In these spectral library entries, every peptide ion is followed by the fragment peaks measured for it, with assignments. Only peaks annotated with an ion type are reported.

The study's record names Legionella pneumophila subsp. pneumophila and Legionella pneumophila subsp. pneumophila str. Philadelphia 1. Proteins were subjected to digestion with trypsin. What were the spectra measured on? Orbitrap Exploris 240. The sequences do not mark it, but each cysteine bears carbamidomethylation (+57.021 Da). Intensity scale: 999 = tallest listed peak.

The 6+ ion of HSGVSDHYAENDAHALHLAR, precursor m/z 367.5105
136.075: 579 (imm Y)
175.118: 225 (y1)
181.108: 111 (internal AH-28)
207.087: 128 (b2-18)
209.104: 270 (internal AH)
225.098: 680 (b2)
246.155: 311 (y2)
248.653: 273 (y4^2)
253.094: 155 (internal DH)
264.111: 145 (b3-18)
273.165: 164 (y7^3)
280.140: 62 (internal AHA)
282.119: 999 (b3)
296.843: 176 (y8^3)
301.129: 78 (internal HY)
322.115: 214 (internal SDH-18)
322.188: 73 (internal HAL)
340.125: 389 (internal SDH)
340.714: 101 (y6^2)
353.191: 85 (a4)
359.240: 503 (y3)
381.188: 124 (b4)
395.169: 62 (internal DAHA)
409.242: 521 (y7^2)
438.171: 55 (internal NDAH)
444.760: 111 (y8^2)
496.297: 332 (y4)
502.278: 127 (y9^2)
503.190: 169 (internal SDHY)
559.297: 163 (y10^2)
609.383: 373 (y5)
659.333: 65 (y12^2)
680.419: 487 (y6)
Estimated probability: 99%

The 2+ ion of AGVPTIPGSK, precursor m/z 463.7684
129.066: 58 (b2)
129.102: 47 (y1-18)
130.086: 18 (y1-17)
147.112: 30 (y1)
171.113: 70 (internal PT-28)
181.097: 86 (internal PT-18)
199.107: 145 (internal PT)
200.139: 27 (a3)
216.134: 25 (y2-18)
228.134: 88 (b3)
234.145: 40 (y2)
242.113: 32 (internal PGS)
291.165: 36 (y3)
294.181: 76 (internal PTI-18)
312.193: 37 (internal PTI)
341.201: 28 (y7-18^2)
350.205: 722 (y7^2)
370.207: 73 (y4-18)
388.219: 999 (y4)
466.266: 18 (internal PTIPG)
483.294: 24 (y5-18)
501.303: 170 (y5)
553.296: 12 (internal PTIPGS)
584.340: 14 (y6-18)
602.350: 211 (y6)
681.392: 30 (y7-18)
699.403: 524 (y7)
Estimated probability: 99%

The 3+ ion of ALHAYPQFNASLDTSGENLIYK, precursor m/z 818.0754
120.081: 697 (imm F)
129.102: 132 (y1-18)
130.086: 95 (y1-17)
136.076: 169 (imm Y)
147.113: 226 (y1)
173.128: 210 (internal SL-28)
186.088: 90 (internal NA)
201.124: 136 (internal SL)
209.103: 85 (internal HA)
226.119: 256 (internal PQ)
262.118: 278 (internal FN)
301.115: 98 (internal GEN)
310.175: 518 (y2)
316.152: 81 (internal SLD)
322.187: 356 (b3)
372.166: 129 (internal HAY)
391.201: 216 (b7^2)
393.224: 522 (b4)
414.198: 124 (internal GENL)
423.260: 168 (y3)
464.738: 194 (b8^2)
487.233: 119 (internal PQFN)
513.248: 88 (b9-17^2)
521.759: 257 (b9^2)
528.291: 189 (a5)
536.343: 95 (y4)
556.287: 999 (b5)
557.281: 646 (b10^2)
591.795: 119 (b11-18^2)
592.285: 113 (b11-17^2)
645.302: 85 (internal PQFNAS)
653.342: 74 (b6)
781.398: 661 (b7)
836.453: 530 (y7)
923.482: 544 (y8)
928.465: 380 (b8)
1024.532: 475 (y9)
1042.507: 210 (b9)
1113.538: 181 (b10)
1121.545: 163 (y10-18)
1139.555: 790 (y10)
1182.573: 251 (b11-18)
1200.568: 112 (b11)
1252.641: 279 (y11)
1321.653: 76 (y12-18)
1339.674: 251 (y12)
1410.706: 78 (y13)
Estimated probability: 99%